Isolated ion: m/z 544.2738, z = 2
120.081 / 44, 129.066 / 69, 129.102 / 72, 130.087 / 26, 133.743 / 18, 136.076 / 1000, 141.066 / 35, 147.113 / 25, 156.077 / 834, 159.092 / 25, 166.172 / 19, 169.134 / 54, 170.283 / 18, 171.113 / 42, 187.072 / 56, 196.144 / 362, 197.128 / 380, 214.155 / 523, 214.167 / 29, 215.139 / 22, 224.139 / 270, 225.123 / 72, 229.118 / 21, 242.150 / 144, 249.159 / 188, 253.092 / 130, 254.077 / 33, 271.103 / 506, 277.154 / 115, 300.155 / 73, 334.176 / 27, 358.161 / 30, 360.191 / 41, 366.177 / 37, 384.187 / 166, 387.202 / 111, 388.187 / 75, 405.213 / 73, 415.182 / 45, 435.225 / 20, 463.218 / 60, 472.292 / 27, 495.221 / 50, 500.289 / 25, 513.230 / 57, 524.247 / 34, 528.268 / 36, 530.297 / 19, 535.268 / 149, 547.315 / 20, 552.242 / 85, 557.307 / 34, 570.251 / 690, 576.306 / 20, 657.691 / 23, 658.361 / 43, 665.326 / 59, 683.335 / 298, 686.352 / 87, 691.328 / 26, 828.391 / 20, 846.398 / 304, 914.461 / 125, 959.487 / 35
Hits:
- QLYLGEIDH | 0.99
PTMs: none
Calculated monoisotopic mass: 1086.5346 Da
Explained intensity: 81%
Backbone bonds with an ion: 8 of 8
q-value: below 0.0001
Order not shown by the fragments: none
Annotated peaks: 136.076 = Imm-Y, 156.077 = y1, 171.113 = internal LG, 187.072 = internal GE, 214.155 = a2, 224.139 = b2-H2O, 225.123 = b2-NH3, 229.118 = internal ID, 242.150 = b2, 249.159 = internal LY-CO, 253.092 = y2-H2O, 271.103 = y2, 277.154 = internal LY, 300.155 = internal LGE, 334.176 = internal YLG, 358.161 = internal EID, 366.177 = y3-H2O, 384.187 = y3, 387.202 = b3-H2O, 388.187 = b3-NH3, 405.213 = b3, 415.182 = internal GEID, 463.218 = internal YLGE, 495.221 = y4-H2O, 500.289 = b4-H2O, 513.230 = y4, 535.268 = prec-H2O²⁺, 552.242 = y5-H2O, 557.307 = b5-H2O, 570.251 = y5, 665.326 = y6-H2O, 683.335 = y6, 686.352 = b6-H2O, 828.391 = y7-H2O, 846.398 = y7, 914.461 = b8-H2O, 959.487 = y8

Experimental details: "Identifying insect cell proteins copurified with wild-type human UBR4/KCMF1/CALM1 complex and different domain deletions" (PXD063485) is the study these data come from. Species: Trichoplusia ni. Recorded for this sample: strain: High Five cells; material: purified recombinant human UBR4/KCMF1/CALM1 complex with copurified insect proteins; extract: HisTrap affinity and size-exclusion purification. The protease used was trypsin. The spectra come from Orbitrap Exploris 480, and fragmentation was by HCD.